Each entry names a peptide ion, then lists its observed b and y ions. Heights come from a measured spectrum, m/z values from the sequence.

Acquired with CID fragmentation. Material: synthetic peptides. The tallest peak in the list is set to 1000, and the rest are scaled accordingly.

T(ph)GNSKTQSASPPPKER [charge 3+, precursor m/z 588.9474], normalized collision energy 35
```
175.119 = 60 y_1
265.158 = 10 y_4(2+)
304.162 = 10 y_2
313.685 = 100 y_5(2+)
353.086 = 30 b_3
362.211 = 1000 y_6(2+)
399.163 = 20 b_7(2+)
405.727 = 280 y_7(2+)
432.257 = 20 y_3
440.118 = 20 b_4
441.246 = 30 y_8(2+)
442.679 = 30 b_8(2+)
478.198 = 20 b_9(2+)
484.762 = 90 y_9(2+)
521.714 = 100 b_10(2+)
529.309 = 190 y_4
548.791 = 70 y_10(2+)
568.213 = 170 b_5
570.240 = 50 b_11(2+)
599.315 = 120 y_11(2+)
626.362 = 270 y_5
663.362 = 70 y_12(2+)
669.260 = 10 b_6
706.878 = 290 y_13(2+)
723.415 = 550 y_6
792.410 = 30 y_15(2+)
795.862 = 80 b_15(2+)
797.319 = 20 b_7
810.447 = 230 y_7
881.484 = 20 y_8
884.351 = 20 b_8
955.388 = 40 b_9
1042.420 = 100 b_10
```

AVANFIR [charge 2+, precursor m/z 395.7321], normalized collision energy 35
```
171.113 = 280 b_2
175.119 = 170 y_1
242.150 = 60 b_3
275.161 = 10 y_4(2+)
288.203 = 150 y_2
310.679 = 60 y_5(2+)
356.193 = 220 b_4
360.214 = 70 y_6(2+)
435.271 = 530 y_3
503.261 = 60 b_5
549.314 = 430 y_4
616.345 = 60 b_6
620.352 = 1000 y_5
```

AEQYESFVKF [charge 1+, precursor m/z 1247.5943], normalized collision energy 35
```
393.250 = 30 y_3
492.209 = 90 b_4
540.318 = 140 y_4
621.251 = 220 b_5
627.350 = 510 y_5
708.284 = 640 b_6
756.393 = 160 y_6
855.352 = 620 b_7
919.456 = 330 y_7
954.420 = 1000 b_8
1047.515 = 320 y_8
1082.515 = 80 b_9
1176.557 = 20 y_9
```

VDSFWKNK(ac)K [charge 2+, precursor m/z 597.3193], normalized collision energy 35
```
215.103 = 20 b_2
302.135 = 30 b_3
317.218 = 30 y_2
373.221 = 50 y_5(2+)
431.261 = 140 y_3
446.756 = 50 y_6(2+)
490.272 = 1000 y_7(2+)
524.267 = 20 b_8(2+)
547.785 = 140 y_8(2+)
559.356 = 120 y_4
635.282 = 30 b_5
745.436 = 210 y_5
877.420 = 10 b_7
892.504 = 50 y_6
979.536 = 50 y_7
1047.526 = 60 b_8
```

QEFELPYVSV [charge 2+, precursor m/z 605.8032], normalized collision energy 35
```
205.118 = 486 y_2
304.187 = 114 y_3
405.177 = 29 b_3
467.250 = 86 y_4
534.219 = 371 b_4
564.303 = 1000 y_5
647.304 = 686 b_5
677.387 = 86 y_6
744.356 = 57 b_6
907.420 = 314 b_7
1006.488 = 914 b_8
1093.520 = 86 b_9
```

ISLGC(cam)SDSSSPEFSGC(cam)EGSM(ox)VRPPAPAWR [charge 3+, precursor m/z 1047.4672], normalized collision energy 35
```
361.198 = 20 y_2
397.719 = 20 y_7(2+)
432.235 = 10 y_3
475.770 = 80 y_8(2+)
525.304 = 30 y_9(2+)
529.288 = 60 y_4
531.260 = 40 b_5
598.821 = 40 y_10(2+)
600.325 = 30 y_5
618.292 = 20 b_6
642.338 = 20 y_11(2+)
670.848 = 140 y_12(2+)
697.378 = 50 y_6
733.319 = 60 b_7
735.370 = 70 y_13(2+)
794.431 = 140 y_7
815.385 = 80 y_14(2+)
820.351 = 50 b_8
843.896 = 260 y_15(2+)
887.412 = 360 y_16(2+)
907.383 = 70 b_9
950.532 = 60 y_8
960.946 = 130 y_17(2+)
994.415 = 130 b_10
1025.467 = 60 y_18(2+)
1073.994 = 1000 y_19(2+)
1117.510 = 460 y_20(2+)
1161.026 = 80 y_21(2+)
1173.985 = 170 b_22(2+)
1196.636 = 20 y_10
1204.542 = 410 y_22(2+)
1220.510 = 30 b_12
1222.512 = 40 b_23(2+)
1262.055 = 240 y_23(2+)
1271.038 = 20 b_24(2+)
1283.668 = 10 y_11
1305.571 = 410 y_24(2+)
1306.557 = 440 b_25(2+)
1340.689 = 50 y_12
1355.083 = 40 b_26(2+)
1367.578 = 60 b_13
1385.586 = 130 y_25(2+)
1390.602 = 30 b_27(2+)
1414.097 = 310 y_26(2+)
1454.610 = 30 b_14
1470.639 = 40 y_27(2+)
1483.641 = 30 b_28(2+)
1511.632 = 20 b_15
```

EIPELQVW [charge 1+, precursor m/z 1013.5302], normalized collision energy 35
```
340.187 = 90 b_3
432.224 = 30 y_3
469.229 = 10 b_4
545.308 = 30 y_4
582.313 = 40 b_5
710.372 = 190 b_6
771.404 = 1000 y_6
809.440 = 900 b_7
```

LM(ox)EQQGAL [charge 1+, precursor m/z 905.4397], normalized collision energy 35
```
261.127 = 20 b_2
388.219 = 50 y_4
390.169 = 40 b_3
516.278 = 70 y_5
518.228 = 210 b_4
645.320 = 140 y_6
646.286 = 330 b_5
703.308 = 160 b_6
774.345 = 1000 b_7
792.356 = 40 y_7
```

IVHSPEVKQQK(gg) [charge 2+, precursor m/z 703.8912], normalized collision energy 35
```
261.156 = 80 y_1
332.177 = 70 b_6(2+)
350.219 = 320 b_3
389.214 = 50 y_2
437.251 = 310 b_4
485.769 = 10 y_7(2+)
517.273 = 50 y_3
529.285 = 30 y_8(2+)
534.303 = 20 b_5
573.817 = 30 b_10(2+)
597.815 = 1000 y_9(2+)
645.368 = 180 y_4
647.349 = 200 y_10(2+)
663.346 = 130 b_6
744.436 = 150 y_5
762.414 = 110 b_7
873.479 = 30 y_6
890.509 = 110 b_8
970.532 = 910 y_7
1018.568 = 50 b_9
1057.564 = 410 y_8
1146.627 = 160 b_10
1194.623 = 20 y_9
```

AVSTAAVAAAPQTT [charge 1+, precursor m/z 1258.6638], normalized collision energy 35
```
446.225 = 40 y_4
501.267 = 10 b_6
517.262 = 40 y_5
588.299 = 20 y_6
600.335 = 40 b_7
659.336 = 80 y_7
671.372 = 80 b_8
742.409 = 280 b_9
758.404 = 40 y_8
813.446 = 1000 b_10
829.441 = 20 y_9
900.479 = 10 y_10
1038.558 = 30 b_12
1088.558 = 30 y_12
1139.605 = 190 b_13
```

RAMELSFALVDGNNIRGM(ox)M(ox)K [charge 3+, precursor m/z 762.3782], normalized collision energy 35
```
294.148 = 70 y_2
327.657 = 50 y_5(2+)
344.676 = 10 b_6(2+)
359.186 = 20 b_3
384.199 = 40 y_6(2+)
418.210 = 40 b_7(2+)
441.184 = 60 y_3
453.729 = 380 b_8(2+)
488.229 = 120 b_4
498.205 = 180 y_4
510.271 = 90 b_9(2+)
526.752 = 850 y_9(2+)
559.805 = 80 b_10(2+)
584.266 = 120 y_10(2+)
601.313 = 160 b_5
617.318 = 40 b_11(2+)
633.800 = 160 y_11(2+)
645.829 = 20 b_12(2+)
654.306 = 170 y_5
688.345 = 190 b_6
690.342 = 150 y_12(2+)
702.851 = 140 b_13(2+)
725.861 = 130 y_13(2+)
767.390 = 20 y_6
799.395 = 50 y_14(2+)
816.414 = 110 b_15(2+)
835.413 = 290 b_7
842.911 = 70 y_15(2+)
881.433 = 120 y_7
894.465 = 550 b_16(2+)
899.453 = 100 y_16(2+)
906.450 = 780 b_8
922.975 = 80 b_17(2+)
995.476 = 70 y_8
996.493 = 310 b_18(2+)
1019.534 = 640 b_9
1029.495 = 40 y_18(2+)
1052.498 = 190 y_9
1065.013 = 120 y_19(2+)
1070.011 = 100 b_19(2+)
1118.603 = 220 b_10
1167.525 = 390 y_10
1233.630 = 1000 b_11
1266.593 = 110 y_11
1290.651 = 50 b_12
1379.677 = 20 y_12
1404.694 = 30 b_13
1518.737 = 20 b_14
1631.821 = 20 b_15
```

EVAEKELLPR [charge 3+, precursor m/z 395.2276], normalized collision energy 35
```
136.589 = 40 y_2(2+)
175.119 = 130 y_1
193.132 = 70 y_3(2+)
229.118 = 50 b_2
249.674 = 130 y_4(2+)
272.172 = 1000 y_2
300.155 = 40 b_3
314.195 = 10 y_5(2+)
343.671 = 20 b_6(2+)
378.242 = 280 y_6(2+)
385.256 = 640 y_3
442.764 = 180 y_7(2+)
456.755 = 20 b_8(2+)
478.282 = 440 y_8(2+)
498.340 = 200 y_4
505.282 = 100 b_9(2+)
557.293 = 10 b_5
```

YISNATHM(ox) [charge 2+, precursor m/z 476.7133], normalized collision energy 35
```
166.053 = 20 y_1
277.155 = 320 b_2
303.112 = 70 y_2
364.187 = 70 b_3
394.190 = 20 b_7(2+)
395.182 = 40 y_7(2+)
404.160 = 110 y_3
549.267 = 30 b_5
589.240 = 100 y_5
650.314 = 20 b_6
676.272 = 1000 y_6
787.373 = 40 b_7
789.356 = 30 y_7
```

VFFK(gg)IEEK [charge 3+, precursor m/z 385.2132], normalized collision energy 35
```
147.113 = 40 y_1
247.144 = 210 b_2
259.645 = 10 y_4(2+)
276.155 = 70 y_2
318.679 = 110 b_4(2+)
375.221 = 90 b_5(2+)
394.213 = 20 b_3
405.198 = 80 y_3
439.742 = 20 b_6(2+)
454.248 = 1000 y_6(2+)
504.263 = 10 b_7(2+)
518.282 = 120 y_4
527.782 = 220 y_7(2+)
636.350 = 20 b_4
760.420 = 10 y_5
```